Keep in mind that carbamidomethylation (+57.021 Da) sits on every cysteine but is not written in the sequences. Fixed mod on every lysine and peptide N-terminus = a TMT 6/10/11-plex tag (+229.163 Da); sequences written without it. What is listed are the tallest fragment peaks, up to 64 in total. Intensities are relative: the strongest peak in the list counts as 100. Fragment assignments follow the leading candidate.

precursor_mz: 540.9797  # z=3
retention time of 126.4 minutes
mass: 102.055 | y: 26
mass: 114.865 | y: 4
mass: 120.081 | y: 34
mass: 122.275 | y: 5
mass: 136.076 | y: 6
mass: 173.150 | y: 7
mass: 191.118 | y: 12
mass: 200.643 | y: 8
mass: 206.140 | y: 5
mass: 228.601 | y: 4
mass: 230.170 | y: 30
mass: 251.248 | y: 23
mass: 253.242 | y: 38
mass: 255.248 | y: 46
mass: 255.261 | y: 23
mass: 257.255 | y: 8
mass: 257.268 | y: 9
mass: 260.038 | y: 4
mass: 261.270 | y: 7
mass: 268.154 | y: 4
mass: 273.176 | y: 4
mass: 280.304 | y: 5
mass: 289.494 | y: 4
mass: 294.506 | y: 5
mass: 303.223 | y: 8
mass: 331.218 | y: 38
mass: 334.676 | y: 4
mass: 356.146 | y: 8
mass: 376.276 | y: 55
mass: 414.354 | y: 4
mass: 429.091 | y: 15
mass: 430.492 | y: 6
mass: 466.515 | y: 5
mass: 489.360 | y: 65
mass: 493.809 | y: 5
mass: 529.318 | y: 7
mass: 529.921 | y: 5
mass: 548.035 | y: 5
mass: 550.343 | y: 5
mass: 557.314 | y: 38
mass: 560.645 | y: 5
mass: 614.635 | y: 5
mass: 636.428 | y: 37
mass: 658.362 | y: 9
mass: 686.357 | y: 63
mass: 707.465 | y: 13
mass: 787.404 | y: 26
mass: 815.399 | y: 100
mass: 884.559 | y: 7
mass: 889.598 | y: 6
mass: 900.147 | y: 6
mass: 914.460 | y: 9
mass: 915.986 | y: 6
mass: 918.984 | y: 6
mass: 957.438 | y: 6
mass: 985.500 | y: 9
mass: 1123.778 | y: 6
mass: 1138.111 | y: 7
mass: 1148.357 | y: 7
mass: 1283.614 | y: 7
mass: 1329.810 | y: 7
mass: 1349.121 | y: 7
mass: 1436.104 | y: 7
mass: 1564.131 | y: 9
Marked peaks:
m/z 376.276: y1 +K
m/z 489.360: y2 +L
m/z 636.428: y3 +F
m/z 707.465: y4 +A
m/z 331.218: b1 +T
m/z 557.314: b3 +PE
m/z 686.357: b4 +E
m/z 815.399: b5 +E
m/z 914.460: b6 +V
m/z 985.500: b7 +A
m/z 303.223: a1
m/z 529.318: a3
m/z 658.362: a4
m/z 787.404: a5
m/z 356.146: internal PEE
m/z 102.055: immonium E
m/z 120.081: immonium F
m/z 230.170: whole tag
Hits:
- TPEEEVAFLK 99%
Mods: only the fixed ones; Monoisotopic mass: 1619.9176 Da; Share of listed intensity explained: 60%; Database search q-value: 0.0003

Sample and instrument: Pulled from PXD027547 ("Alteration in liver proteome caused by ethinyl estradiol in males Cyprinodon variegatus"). Sampled organism(s): Cyprinodon variegatus. The proteins had been digested by trypsin. Spectrometer: LTQ Orbitrap Elite.